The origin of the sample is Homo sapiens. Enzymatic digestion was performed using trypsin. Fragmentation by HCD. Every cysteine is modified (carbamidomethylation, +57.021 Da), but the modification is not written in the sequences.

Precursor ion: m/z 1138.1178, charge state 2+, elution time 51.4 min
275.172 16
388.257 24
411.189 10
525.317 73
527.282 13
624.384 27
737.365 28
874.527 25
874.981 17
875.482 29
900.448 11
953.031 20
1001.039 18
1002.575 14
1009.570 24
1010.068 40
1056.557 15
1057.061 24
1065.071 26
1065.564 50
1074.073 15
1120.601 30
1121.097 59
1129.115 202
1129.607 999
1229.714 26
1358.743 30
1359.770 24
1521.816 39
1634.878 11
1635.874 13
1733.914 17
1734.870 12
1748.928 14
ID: QELGVNLYEVQQHLVHLQK
Probability correct: 99%
Formula: C102H163N29O30
Calculated monoisotopic mass: 2274.2121 Da
Matched intensity: 92%
Bonds covered: 15 of 18
Protein: Coiled-coil domain-containing protein 40 (CCDC40, Q4G0X9)
Location: 325-343
Annotation: 1129.61 (precursor-NH3++) | 1129.12 (precursor-H2O++) | 525.32 (y4) | 1065.56 (y18-NH3++) | 1010.07 (y17++ isotope) | 1521.82 (y12) | 1358.74 (y11) | 875.48 (y14++ isotope) | 624.38 (y5) | 1065.07 (b18++) | 1229.71 (y10) | 874.53 (y7) | 1057.06 (b18-NH3++ isotope) | 388.26 (y3) | 1009.57 (y17++) | 953.03 (y16++) | 1001.04 (b17++) | 1733.91 (b15-NH3) | 874.98 (y14++) | 275.17 (y2) | 1074.07 (y18++) | 1056.56 (b18-NH3++) | 1748.93 (y14) | 1002.58 (y8) | 1635.87 (y13 isotope) | 527.28 (b5) | 1634.88 (y13) | 900.45 (b8-NH3) | 411.19 (b4-NH3)